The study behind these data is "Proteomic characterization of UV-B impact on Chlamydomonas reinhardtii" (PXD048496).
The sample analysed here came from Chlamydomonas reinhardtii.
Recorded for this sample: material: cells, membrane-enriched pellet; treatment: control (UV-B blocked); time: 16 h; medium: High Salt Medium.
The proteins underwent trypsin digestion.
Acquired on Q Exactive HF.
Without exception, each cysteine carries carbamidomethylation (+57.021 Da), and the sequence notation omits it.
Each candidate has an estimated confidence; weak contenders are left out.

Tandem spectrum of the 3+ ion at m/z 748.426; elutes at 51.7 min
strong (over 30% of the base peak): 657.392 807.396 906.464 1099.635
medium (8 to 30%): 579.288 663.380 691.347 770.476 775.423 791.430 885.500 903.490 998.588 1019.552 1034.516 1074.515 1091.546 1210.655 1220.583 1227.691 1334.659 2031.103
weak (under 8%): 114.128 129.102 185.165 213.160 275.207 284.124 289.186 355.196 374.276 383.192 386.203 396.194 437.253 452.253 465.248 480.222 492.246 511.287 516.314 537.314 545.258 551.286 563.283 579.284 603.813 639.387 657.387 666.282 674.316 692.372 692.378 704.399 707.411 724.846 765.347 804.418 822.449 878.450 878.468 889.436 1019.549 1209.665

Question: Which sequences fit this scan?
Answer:
- IVKDFTAQIQTLDIPGEVKK (prob. 99%)

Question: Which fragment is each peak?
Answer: y1-H2O = 129.102; a2 = 185.165; b2 = 213.160; y2 = 275.207; internal-PGE = 284.124; y3 = 374.276; internal-DIPG = 383.192; b8^2 = 452.253; internal-KDFT = 492.246; internal-PGEVK = 511.287; y6-H2O = 639.387; y6 = 657.392; b6 = 704.399; y7 = 770.476; y8 = 885.500; b8 = 903.490; y9 = 998.588; y10 = 1099.635; y11-NH3 = 1210.655; y11 = 1227.691; y18 = 2031.103

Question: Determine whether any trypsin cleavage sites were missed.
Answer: Missed cleavages: 2; C-terminal to K3 and K19.

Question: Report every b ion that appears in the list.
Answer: b2, b6 and b8.

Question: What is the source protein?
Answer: Elongation factor Tu, chloroplastic (CHLRE_12g498600v5, A0A2K3D3E1), residues 394 to 413; it is shared, with other genes numbering 1.

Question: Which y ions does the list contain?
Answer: y2, y3, y6, y7, y8, y9, y10, y11 and y18.